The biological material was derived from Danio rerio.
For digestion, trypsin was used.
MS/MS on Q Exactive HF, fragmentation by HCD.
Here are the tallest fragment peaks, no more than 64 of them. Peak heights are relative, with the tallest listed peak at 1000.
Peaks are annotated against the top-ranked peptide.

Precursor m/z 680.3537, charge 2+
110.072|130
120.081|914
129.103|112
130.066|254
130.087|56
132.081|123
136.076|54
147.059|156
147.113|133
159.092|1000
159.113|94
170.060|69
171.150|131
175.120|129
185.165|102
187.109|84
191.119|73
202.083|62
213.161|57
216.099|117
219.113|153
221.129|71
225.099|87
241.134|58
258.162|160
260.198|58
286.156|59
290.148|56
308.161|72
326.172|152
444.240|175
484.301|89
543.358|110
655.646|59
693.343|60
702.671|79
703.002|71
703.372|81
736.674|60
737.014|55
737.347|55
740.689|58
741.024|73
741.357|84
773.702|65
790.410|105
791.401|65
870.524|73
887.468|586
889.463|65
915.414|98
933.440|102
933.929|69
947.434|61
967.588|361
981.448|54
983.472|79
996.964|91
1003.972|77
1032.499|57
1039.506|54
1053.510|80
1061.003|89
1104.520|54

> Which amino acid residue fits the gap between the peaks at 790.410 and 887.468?
The spacing comes out at 97.058. That corresponds to proline (P), residue mass 97.053.

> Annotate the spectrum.
147.113  y1 +K
260.198  y2 +I
543.358  y5 +PSV
703.372  y6 +C[Carbamidomethyl]
790.410  y7 +S
887.468  y8 +P
444.240  y8++
326.172  b3 +[Gln->pyro-Glu]-QLT
129.103  y1-H2O
130.087  y1-NH3
308.161  b3-H2O
120.081  F immonium

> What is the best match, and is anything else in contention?
[Gln->pyro-Glu]-QLTFPSC[Carbamidomethyl]PSVIK, probability 0.99

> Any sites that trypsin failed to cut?
None.

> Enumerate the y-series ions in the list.
y1, y2, y5, y6, y7 and y8.

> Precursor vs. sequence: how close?
With a calculated m/z of 680.3525, the error comes to +1.8 ppm.